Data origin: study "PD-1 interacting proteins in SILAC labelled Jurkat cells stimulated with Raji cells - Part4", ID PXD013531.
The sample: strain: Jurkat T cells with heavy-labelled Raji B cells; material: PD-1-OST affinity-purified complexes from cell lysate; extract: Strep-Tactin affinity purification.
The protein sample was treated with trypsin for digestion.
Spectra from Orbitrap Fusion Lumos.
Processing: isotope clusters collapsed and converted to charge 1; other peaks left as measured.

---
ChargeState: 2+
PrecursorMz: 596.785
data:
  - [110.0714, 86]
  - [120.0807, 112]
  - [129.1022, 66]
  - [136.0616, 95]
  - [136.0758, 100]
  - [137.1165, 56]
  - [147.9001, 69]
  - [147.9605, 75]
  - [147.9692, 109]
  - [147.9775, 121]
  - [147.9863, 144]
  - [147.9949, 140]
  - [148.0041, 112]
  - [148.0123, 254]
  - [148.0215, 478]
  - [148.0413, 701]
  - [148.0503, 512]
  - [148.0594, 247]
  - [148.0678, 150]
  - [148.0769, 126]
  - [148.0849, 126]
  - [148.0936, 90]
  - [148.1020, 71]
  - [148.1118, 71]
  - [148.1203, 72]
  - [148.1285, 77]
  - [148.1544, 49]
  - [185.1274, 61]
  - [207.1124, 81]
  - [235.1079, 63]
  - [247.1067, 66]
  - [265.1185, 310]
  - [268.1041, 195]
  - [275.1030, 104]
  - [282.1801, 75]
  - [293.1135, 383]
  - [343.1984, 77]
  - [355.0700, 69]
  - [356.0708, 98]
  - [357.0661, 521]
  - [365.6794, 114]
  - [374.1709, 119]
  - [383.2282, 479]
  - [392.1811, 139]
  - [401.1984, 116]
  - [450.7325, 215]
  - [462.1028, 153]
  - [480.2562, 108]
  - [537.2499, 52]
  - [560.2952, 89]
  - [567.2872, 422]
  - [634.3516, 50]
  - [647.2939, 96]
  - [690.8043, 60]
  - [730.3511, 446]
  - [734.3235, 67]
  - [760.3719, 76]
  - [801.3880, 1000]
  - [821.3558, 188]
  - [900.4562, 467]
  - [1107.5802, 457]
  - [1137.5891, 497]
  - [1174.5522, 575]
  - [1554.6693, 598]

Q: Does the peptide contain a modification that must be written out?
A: Yes, this peptide carries a heavy SILAC label on R10.

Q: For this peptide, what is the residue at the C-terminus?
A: Arginine, written R.

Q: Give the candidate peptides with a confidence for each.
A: {"EYVAYSHTGR[+10.0083]": "confident"}

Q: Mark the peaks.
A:
185.1274 y1
343.1984 y3
480.2562 y4
567.2872 y5
730.3511 y6
365.6794 y6(2+)
801.3880 y7
401.1984 y7(2+)
900.4562 y8
450.7325 y8(2+)
293.1135 b2
392.1811 b3
275.1030 b2-H2O
374.1709 b3-H2O
265.1185 a2
110.0714 imm. H
136.0758 imm. Y

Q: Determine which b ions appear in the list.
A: b2 and b3.

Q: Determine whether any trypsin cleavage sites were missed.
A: Count: 0.

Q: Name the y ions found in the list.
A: y1, y3, y4, y5, y6, y7 and y8.

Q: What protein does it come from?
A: Endoplasmic reticulum-Golgi intermediate compartment protein 1 (ERGIC1, Q969X5), residues 215 to 224.